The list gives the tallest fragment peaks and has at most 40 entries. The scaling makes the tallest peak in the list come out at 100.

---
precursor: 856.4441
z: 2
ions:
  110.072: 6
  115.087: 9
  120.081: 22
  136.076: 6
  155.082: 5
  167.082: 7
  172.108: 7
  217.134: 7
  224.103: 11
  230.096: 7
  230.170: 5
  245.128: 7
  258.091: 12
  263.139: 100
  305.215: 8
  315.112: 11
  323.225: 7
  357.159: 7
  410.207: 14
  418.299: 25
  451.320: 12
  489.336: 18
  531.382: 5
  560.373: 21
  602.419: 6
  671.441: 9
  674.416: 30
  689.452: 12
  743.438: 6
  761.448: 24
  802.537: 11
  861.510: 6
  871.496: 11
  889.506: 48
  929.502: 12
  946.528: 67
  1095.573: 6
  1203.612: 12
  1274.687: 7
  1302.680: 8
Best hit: [+304.2071]-LAANSQGPC[+57.0215]VFPF
P(correct): 0.99
Precursor mass error: +0.7 ppm | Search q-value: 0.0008 | Protein: Uncharacterized protein LOC103062755 (LOC103062755, A0A9F5JFA1) | Protein positions: 123-135 | Species: Python bivittatus | Cleavage: one end was not made by the enzyme
Identified fragments:
263.139,y2 +PF
410.207,y3 +F
418.299,b1 +[+304.2071]-L
489.336,b2 +A
560.373,b3 +A
674.416,b4 +N
761.448,b5 +S
889.506,b6 +Q
946.528,b7 +G
1203.612,b9 +PC[+57.0215]
1302.680,b10 +V
245.128,y2-H2O
743.438,b5-H2O
871.496,b6-H2O
929.502,b7-NH3
861.510,a6
1274.687,a10
155.082,int GP
230.096,int PC[+57.0215]-CO
258.091,int PC[+57.0215]
315.112,int GPC[+57.0215]
357.159,int PC[+57.0215]V
120.081,imm. F
305.215,intact tag

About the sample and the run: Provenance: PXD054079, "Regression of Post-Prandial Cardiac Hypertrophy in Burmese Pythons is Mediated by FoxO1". Sample from Python bivittatus. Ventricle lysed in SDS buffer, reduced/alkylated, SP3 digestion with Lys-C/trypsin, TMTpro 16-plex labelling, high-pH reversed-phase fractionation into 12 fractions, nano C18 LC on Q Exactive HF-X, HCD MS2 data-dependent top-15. The protease used was trypsin. Which instrument? Q Exactive HF-X. Where isotope peaks gave a fragment's charge, it was converted to its singly charged m/z.